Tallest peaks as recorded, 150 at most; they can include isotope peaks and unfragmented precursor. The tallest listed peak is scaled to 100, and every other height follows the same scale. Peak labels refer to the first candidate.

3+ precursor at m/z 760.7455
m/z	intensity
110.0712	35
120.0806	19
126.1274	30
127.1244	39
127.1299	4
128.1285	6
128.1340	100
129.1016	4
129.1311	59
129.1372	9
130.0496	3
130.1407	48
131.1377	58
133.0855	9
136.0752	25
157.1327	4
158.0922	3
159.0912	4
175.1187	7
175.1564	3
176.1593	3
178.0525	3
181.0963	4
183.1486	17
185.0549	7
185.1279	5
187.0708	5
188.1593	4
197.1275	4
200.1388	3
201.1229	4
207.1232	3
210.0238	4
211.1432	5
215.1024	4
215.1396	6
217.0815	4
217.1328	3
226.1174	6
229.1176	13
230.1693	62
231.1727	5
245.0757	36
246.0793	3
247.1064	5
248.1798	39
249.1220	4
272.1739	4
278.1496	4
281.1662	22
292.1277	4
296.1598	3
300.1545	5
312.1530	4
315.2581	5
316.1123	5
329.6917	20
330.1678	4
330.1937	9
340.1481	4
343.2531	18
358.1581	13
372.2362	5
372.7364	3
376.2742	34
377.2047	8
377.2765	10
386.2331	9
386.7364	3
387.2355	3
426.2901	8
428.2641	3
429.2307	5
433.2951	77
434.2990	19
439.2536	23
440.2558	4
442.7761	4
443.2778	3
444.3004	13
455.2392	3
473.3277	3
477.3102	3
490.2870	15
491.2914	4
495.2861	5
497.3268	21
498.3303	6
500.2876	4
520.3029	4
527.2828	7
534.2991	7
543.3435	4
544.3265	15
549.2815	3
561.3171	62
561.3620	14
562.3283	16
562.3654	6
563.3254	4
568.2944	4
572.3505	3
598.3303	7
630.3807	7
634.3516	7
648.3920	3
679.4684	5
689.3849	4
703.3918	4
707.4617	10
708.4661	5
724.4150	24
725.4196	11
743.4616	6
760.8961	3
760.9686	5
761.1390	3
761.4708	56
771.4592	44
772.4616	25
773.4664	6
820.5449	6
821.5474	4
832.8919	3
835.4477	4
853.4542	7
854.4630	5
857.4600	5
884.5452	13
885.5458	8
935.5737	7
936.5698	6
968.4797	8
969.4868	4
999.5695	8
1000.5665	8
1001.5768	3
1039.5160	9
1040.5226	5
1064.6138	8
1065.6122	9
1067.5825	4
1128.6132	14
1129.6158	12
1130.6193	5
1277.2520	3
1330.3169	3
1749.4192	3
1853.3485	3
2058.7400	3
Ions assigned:
- 126.1274: reporter
- 127.1244: reporter
- 127.1299: reporter
- 128.1285: reporter
- 128.1340: reporter
- 129.1311: reporter
- 129.1372: reporter
- 130.1407: reporter
- 131.1377: reporter
- 136.0752: Y immonium
- 230.1693: intact tag
- 231.1727: intact tag iso1
- 300.1545: internal-IAD
- 316.1123: internal-ADE
- 340.1481: internal-LDE-H2O
- 358.1581: internal-LDE
- 376.2742: y1+
- 377.2047: b1+
- 377.2765: y1+ iso1
- 426.2901: b2-CH4SO+
- 433.2951: y2+
- 434.2990: y2+ iso1
- 439.2536: internal-PILD
- 440.2558: internal-PILD iso1
- 490.2870: b2+
- 491.2914: b2+ iso1
- 497.3268: b3-CH4SO+
- 498.3303: b3-CH4SO+ iso1
- 543.3435: y3-H2O+
- 544.3265: y3-NH3+
- 561.3171: b3+
- 568.2944: y8-NH3++
- 707.4617: b5-CH4SO+
- 708.4661: b5-CH4SO+ iso1
- 724.4150: y4+
- 725.4196: y4+ iso1
- 743.4616: a5+
- 771.4592: b5+
- 772.4616: b5+ iso1
- 773.4664: b5+ iso2
- 820.5449: b6-CH4SO+
- 821.5474: b6-CH4SO+ iso1
- 835.4477: y5-H2O+
- 853.4542: y5+
- 854.4630: y5+ iso1
- 884.5452: b6+
- 885.5458: b6+ iso1
- 935.5737: b7-CH4SO+
- 936.5698: b7-CH4SO+ iso1
- 968.4797: y6+
- 969.4868: y6+ iso1
- 999.5695: b7+
- 1000.5665: b7+ iso1
- 1001.5768: b7+ iso2
- 1039.5160: y7+
- 1040.5226: y7+ iso1
- 1064.6138: b8-CH4SO+
- 1065.6122: b8-CH4SO+ iso1
- 1128.6132: b8+
- 1129.6158: b8+ iso1
- 1130.6193: b8+ iso2
Peptide: [TMT6plex]-M[Oxidation]IAPILDEIADEYQGK[TMT6plex], probability 99%
Modified residues: a TMT 6/10/11-plex tag on the N-terminus, oxidation on M1 and a TMT 6/10/11-plex tag on K16
Chemical formula: C96[13C]8H168N20[15N]2O32S
Intensity explained: 62%
Backbone bonds with an ion: 13 of 15
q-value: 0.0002
Observed mass: 2279.215 Da
Stretches of unproven order: P4-I5, Y13-Q14

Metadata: The enzyme used for digestion was trypsin.